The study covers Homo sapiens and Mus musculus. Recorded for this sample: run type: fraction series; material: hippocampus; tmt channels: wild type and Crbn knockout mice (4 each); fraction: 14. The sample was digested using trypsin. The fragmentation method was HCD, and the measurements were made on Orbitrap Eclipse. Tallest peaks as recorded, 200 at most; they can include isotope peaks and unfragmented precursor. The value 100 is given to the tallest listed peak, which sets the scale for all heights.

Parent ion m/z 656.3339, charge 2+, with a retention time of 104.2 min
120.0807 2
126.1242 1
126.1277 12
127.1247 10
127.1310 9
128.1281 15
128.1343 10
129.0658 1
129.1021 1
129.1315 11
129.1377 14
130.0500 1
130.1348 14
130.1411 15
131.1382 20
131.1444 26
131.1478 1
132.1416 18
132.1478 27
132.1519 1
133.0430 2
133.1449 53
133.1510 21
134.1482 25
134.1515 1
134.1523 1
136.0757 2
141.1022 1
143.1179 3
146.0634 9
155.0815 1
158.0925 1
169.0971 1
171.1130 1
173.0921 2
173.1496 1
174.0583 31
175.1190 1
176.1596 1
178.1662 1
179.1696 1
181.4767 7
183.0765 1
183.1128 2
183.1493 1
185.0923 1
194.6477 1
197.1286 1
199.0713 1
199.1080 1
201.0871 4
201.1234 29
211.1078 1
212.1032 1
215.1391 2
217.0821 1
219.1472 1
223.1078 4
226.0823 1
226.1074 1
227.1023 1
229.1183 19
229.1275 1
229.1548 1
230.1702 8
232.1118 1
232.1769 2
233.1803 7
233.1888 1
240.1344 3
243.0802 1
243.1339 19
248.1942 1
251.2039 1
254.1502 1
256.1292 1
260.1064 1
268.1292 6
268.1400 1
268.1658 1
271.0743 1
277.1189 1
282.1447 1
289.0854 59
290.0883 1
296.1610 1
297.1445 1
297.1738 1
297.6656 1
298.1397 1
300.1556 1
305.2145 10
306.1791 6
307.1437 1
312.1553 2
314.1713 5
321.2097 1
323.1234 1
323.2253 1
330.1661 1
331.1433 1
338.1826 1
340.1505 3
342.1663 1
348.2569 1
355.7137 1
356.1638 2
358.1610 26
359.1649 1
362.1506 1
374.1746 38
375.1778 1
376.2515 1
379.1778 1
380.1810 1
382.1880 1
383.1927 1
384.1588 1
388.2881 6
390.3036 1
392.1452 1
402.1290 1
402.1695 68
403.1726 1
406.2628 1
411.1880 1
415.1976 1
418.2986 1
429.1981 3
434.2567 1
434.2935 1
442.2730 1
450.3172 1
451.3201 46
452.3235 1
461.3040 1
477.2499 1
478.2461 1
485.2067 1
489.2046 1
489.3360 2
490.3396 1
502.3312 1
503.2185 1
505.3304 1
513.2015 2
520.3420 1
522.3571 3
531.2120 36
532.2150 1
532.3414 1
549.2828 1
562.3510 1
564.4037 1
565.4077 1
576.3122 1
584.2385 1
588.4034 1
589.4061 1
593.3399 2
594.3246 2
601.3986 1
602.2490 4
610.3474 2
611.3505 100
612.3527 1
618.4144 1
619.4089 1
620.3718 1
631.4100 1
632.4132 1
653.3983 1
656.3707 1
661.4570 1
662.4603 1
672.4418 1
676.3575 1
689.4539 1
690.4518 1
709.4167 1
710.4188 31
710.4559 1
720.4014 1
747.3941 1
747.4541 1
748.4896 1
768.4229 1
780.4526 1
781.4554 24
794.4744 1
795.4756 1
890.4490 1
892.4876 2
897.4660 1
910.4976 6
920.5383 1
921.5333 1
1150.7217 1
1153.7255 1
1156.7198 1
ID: [Acetyl]-MDLEAVC[Carbamidomethyl]K[TMTpro]
Estimated confidence: 0.99
Next best: none
PTMs: acetylation on the N-terminus, carbamidomethylation on C7 and a TMTpro tag on K8 | Monoisotopic mass: 1310.6535 Da | Precursor mass error: -0.2 ppm | Matched intensity: 87% | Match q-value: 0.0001 | Protein match: Phosphoacetylglucosamine mutase (Pgm3, Q9CYR6) | Position in protein: 1-8 | Organism: Mus musculus | Precursor neutral mass: 1310.653 Da | Order taken from the database: none
Peak identities: 611.3505: y2, 402.1695: b3, 289.0854: b2, 133.1449: reporter, 451.3201: y1, 374.1746: a3, 531.2120: b4, 174.0583: b1, 710.4188: y3, 201.1234: internal DL-CO, 132.1478: reporter, 131.1444: reporter, 358.1610: internal DLE, 134.1482: reporter, 781.4554: y4, 133.1510: reporter, 131.1382: reporter, 229.1183: internal DL, 243.1339: internal LE, 132.1416: reporter, 130.1411: reporter, 128.1281: reporter, 130.1348: reporter, 129.1377: reporter, 126.1277: reporter, 129.1315: reporter, 305.2145: intact tag, 127.1247: reporter, 128.1343: reporter, 146.0634: a1, 127.1310: reporter, 910.4976: y5, 314.1713: internal LEA, 602.2490: b5, 201.0871: internal EA, 429.1981: internal DLEA, 340.1505: internal DLE-H2O, 143.1179: internal AV-CO, 513.2015: b4-H2O, 892.4876: y5-H2O, 594.3246: y2-NH3, 133.0430: Imm-C(cam), 215.1391: internal LE-CO, 173.0921: internal EA-CO, 593.3399: y2-H2O, 183.0765: internal EA-H2O, 403.1726: b3 M+1, 452.3235: y1 M+1, 584.2385: b5-H2O, 532.2150: b4 M+1, 290.0883: b2 M+1, 171.1130: internal AV, 271.0743: b2-H2O, 434.2935: y1-NH3, 260.1064: internal VC[Carbamidomethyl], 134.1523: reporter, 296.1610: internal LEA-H2O, 375.1778: a3 M+1, 131.1478: reporter, 282.1447: internal EAV-H2O, 300.1556: internal EAV, 503.2185: a4, 612.3527: y2 M+1, 232.1118: internal VC[Carbamidomethyl]-CO, 331.1433: internal AVC[Carbamidomethyl], 384.1588: b3-H2O, 134.1515: reporter, 126.1242: reporter, 359.1649: internal DLE M+1, 132.1519: reporter